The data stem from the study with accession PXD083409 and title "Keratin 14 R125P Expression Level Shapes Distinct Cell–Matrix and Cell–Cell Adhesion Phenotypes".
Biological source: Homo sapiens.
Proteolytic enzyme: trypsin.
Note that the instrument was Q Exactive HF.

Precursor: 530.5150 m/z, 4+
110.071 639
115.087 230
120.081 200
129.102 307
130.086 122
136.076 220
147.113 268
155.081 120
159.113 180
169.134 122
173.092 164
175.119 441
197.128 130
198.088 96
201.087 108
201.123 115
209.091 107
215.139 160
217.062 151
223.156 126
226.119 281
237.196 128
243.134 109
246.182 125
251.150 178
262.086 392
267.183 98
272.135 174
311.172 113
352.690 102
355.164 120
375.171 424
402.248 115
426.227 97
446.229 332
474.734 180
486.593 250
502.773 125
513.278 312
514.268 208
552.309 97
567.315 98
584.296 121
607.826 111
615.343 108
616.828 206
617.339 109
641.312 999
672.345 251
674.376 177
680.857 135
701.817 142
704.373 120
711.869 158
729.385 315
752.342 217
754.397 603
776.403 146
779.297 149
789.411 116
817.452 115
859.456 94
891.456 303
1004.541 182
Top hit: M(+15.99)NLASEPQEVLHIGSAHNR
Confidence in the match: firm
Could also be: n/a
Modified residues: oxidation on M1
Calculated mass: 2118.0276 Da
Explained intensity: 56%
Cleavages seen: 12 of 18
Organism: Homo sapiens
Observed mass: 2118.031 Da
Ion assignments:
y6: 641.312
imm H: 110.071
y7: 754.397
y1: 175.119
b3: 375.171
b2: 262.086
y8^2+: 446.229
y13^2+: 729.385
y8: 891.456
int(PQ): 226.119
y12-NH3^2+: 672.345
y13^3+: 486.593
y11^2+: 616.828
y9: 1004.541
int(LH): 251.150
y2-NH3: 272.135
y12^2+: 680.857
int(LH-CO): 223.156
y9^2+: 502.773
y5: 584.296
int(EPQ): 355.164
int(PQEVLH): 704.373
b3-CH4SO: 311.172
y11-H2O^2+: 607.826
int(PQEVL): 567.315
y10^2+: 552.309
b2-CH4SO: 198.088